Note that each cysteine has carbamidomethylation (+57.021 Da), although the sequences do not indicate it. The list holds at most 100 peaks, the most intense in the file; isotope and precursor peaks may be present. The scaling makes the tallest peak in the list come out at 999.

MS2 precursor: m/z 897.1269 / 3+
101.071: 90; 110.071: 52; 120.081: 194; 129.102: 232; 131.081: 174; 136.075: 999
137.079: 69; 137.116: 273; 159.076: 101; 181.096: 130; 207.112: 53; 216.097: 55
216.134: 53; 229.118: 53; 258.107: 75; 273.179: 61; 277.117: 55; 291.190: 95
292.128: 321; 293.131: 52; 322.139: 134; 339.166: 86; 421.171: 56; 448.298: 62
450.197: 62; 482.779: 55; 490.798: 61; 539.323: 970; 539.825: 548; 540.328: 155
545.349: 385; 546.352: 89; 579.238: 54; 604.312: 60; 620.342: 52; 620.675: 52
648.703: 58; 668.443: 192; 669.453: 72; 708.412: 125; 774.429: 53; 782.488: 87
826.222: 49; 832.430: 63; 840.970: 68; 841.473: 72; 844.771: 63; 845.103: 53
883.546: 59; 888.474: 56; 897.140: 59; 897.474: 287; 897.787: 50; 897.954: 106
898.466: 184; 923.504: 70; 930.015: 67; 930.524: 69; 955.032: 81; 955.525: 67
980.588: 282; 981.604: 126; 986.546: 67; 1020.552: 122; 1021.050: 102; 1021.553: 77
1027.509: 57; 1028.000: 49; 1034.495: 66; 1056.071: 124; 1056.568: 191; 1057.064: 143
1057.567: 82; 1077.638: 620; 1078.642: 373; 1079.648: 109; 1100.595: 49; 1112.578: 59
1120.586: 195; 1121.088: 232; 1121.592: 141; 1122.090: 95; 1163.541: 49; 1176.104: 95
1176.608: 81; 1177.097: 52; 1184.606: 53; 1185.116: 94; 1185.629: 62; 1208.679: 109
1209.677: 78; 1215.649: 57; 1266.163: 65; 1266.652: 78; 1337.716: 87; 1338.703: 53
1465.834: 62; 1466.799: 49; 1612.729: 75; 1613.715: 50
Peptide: SAYQEAMDISKKEMPPTNPIRLGL
Confidence: 0.99
Mods: none | Molecular formula: C117H193N31O37S2 | Precursor mass error: -1.0 ppm | Matched intensity: 65% | Cleavages seen: 14 of 23 | Protein match: 14-3-3 protein sigma (SFN, P31947) | Position in protein: 149-172 | Taxon: Homo sapiens
Peak labels:
101.071 imm. Q
131.081 a2+
136.075 imm. Y
137.079 imm. Y 13C
159.076 b2+
216.097 int(TN)
216.134 int(SK)
229.118 int(DI)
258.107 int(QE)
292.128 int(YQ)
293.131 int(YQ) 13C
322.139 b3+
421.171 int(YQE)
450.197 b4+
490.798 y9++
539.323 y10++
539.825 y10++ 13C
540.328 y10++ 13C2
579.238 b5+
620.342 int(PPTNPI)
668.443 y6+
782.488 y7+
840.970 y15++
841.473 y15++ 13C
955.032 y17++
980.588 y9+
1020.552 y18++
1021.050 y18++ 13C
1021.553 y18++ 13C2
1056.071 y19++
1056.568 y19++ 13C
1057.064 y19++ 13C2
1057.567 y19++ 13C3
1077.638 y10+
1078.642 y10+ 13C
1079.648 y10+ 13C2
1120.586 y20++
1121.088 y20++ 13C
1121.592 y20++ 13C2
1122.090 y20++ 13C3
1176.104 y21-NH3++
1176.608 y21-NH3++ 13C
1184.606 y21++
1185.116 y21++ 13C
1208.679 y11+
1209.677 y11+ 13C
1266.163 y22++
1337.716 y12+
1465.834 y13+
1612.729 b14+

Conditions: Species: Homo sapiens. Sample conditions: material: cell lysate; method: SILAC, Q Exactive; silac pair: MCF-10A vs MCF-7. Peptide fragmentation: HCD.